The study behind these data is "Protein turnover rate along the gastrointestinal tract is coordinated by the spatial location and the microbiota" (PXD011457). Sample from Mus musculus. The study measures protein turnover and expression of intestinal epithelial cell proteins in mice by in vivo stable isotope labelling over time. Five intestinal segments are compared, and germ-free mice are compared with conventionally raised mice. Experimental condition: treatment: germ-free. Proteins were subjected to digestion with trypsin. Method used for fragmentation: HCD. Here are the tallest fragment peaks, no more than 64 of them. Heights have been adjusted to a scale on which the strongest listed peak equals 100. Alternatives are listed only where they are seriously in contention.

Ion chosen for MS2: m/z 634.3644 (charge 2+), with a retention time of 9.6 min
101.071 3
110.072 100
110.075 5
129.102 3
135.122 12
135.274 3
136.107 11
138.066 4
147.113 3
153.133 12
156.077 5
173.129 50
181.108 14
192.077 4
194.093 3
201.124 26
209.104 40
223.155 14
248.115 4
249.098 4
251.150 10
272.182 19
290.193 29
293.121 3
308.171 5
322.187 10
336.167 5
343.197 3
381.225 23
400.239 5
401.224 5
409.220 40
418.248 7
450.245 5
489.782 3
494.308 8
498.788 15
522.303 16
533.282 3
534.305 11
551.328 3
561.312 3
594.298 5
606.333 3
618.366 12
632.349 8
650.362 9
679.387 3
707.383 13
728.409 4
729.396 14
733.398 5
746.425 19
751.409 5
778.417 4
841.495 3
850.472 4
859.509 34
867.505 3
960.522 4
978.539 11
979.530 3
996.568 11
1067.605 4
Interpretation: TVAHIQTVQHK(+6), very strong
Elemental formula: C49[13C]6H92N18O16 | Intensity explained: 88% | Measured neutral mass: 1266.714 Da | Residues whose order the peaks leave open: T1-V2
Marked peaks: 101.071 Q immonium, 110.072 H immonium, 135.122 y1-18, 136.107 y1-17, 153.133 y1, 173.129 a2, 181.108 internal-AH-28, 201.124 b2, 209.104 internal-AH, 223.155 internal-HI-28, 251.150 internal-HI, 272.182 y2-18, 290.193 y2, 308.171 internal-VAH, 322.187 internal-AHI, 343.197 internal-IQT, 381.225 a4, 400.239 y3-18, 401.224 y3-17, 409.220 b4, 418.248 y3, 450.245 internal-AHIQ, 489.782 y8-18^2, 494.308 a5, 498.788 y8^2, 522.303 b5, 534.305 y9^2, 618.366 y5, 632.349 b6-18, 650.362 b6, 728.409 y6-18, 729.396 y6-17, 733.398 b7-18, 746.425 y6, 751.409 b7, 841.495 y7-18, 850.472 b8, 859.509 y7, 960.522 b9-18, 978.539 b9, 996.568 y8, 1067.605 y9